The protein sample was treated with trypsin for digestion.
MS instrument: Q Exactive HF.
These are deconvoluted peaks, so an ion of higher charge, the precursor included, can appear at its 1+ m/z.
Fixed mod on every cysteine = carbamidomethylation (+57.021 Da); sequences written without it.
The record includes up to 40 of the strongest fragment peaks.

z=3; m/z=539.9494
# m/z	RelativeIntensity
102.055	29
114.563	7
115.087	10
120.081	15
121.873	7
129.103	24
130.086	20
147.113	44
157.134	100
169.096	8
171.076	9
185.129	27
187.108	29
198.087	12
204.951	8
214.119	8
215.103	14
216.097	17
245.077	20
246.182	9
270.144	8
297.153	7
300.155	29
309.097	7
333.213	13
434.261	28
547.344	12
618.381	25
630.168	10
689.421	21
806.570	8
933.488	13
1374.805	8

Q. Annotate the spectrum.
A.
ion	m/z
y1 +K	147.113
y2 +V	246.182
y3 +S	333.213
y4 +T	434.261
y5 +L	547.344
y6 +A	618.381
y7 +A	689.421
y9 +DE	933.488
b2 +AI	185.129
b3 +D	300.155
y1-H2O	129.103
y1-NH3	130.086
a2	157.134
SV-H2O internal	169.096
SV internal	187.108
NT-H2O internal	198.087
VN internal	214.119
DV internal	215.103
NT internal	216.097
DE internal	245.077
imm E	102.055

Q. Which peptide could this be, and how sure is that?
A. AIDVNTADEAALTSVK
Match confidence: 99%

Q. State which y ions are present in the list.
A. y1, y2, y3, y4, y5, y6, y7 and y9.

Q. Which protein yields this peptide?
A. Helix-hairpin-helix domain-containing protein (H16_A0805, Q0KDG9), residues 33 to 48.

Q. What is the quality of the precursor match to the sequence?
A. The calculated m/z is 539.9492, so the error is +0.4 ppm.

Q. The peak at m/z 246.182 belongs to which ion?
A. For m/z 246.182, the assignment is y2: the last 2 residues (VK), charge 1+.